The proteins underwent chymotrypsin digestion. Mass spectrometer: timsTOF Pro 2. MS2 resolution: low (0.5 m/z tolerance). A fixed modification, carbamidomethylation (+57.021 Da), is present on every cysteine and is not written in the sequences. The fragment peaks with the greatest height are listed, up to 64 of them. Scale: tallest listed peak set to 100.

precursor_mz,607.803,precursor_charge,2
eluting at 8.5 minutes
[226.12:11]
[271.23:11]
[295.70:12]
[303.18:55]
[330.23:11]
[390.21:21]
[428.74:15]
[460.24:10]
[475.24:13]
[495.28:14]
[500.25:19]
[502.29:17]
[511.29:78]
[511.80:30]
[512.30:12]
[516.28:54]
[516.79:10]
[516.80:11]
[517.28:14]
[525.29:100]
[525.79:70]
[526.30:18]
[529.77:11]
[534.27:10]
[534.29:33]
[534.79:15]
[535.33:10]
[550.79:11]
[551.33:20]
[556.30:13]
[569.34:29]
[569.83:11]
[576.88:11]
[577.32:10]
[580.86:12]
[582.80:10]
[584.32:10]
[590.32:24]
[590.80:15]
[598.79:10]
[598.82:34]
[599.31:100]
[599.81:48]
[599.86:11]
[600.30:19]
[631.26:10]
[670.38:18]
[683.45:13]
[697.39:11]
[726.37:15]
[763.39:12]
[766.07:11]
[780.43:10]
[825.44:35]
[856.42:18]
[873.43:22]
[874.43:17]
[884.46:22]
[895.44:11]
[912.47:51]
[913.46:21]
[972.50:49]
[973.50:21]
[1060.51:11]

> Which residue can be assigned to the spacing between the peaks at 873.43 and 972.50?
Observed difference: 99.07. Matching residue: valine (V). Residue mass: 99.07.

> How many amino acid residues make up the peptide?
A total of 10 residues.

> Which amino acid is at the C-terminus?
Phenylalanine (F)

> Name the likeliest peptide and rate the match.
NQVARQQSHF
Confidence: 0.99

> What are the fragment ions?
y2 303.18 | y3 390.21 | y7 873.43 | y8 972.50 | y9^2+ 550.79 | b5 569.34 | b6 697.39 | b7 825.44 | b8 912.47 | b9^2+ 525.29 | y4-H2O 500.25 | y7-NH3 856.42 | b2-NH3 226.12 | b5-H2O 551.33 | b8-NH3 895.44 | precursor-H2O^2+ 598.82 | b8 isotope 913.46 | y8 isotope 973.50

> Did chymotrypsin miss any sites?
None.

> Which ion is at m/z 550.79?
The ion observed at m/z 550.79 is y9^2+. It represents the last 9 residues (QVARQQSHF), charge 2+.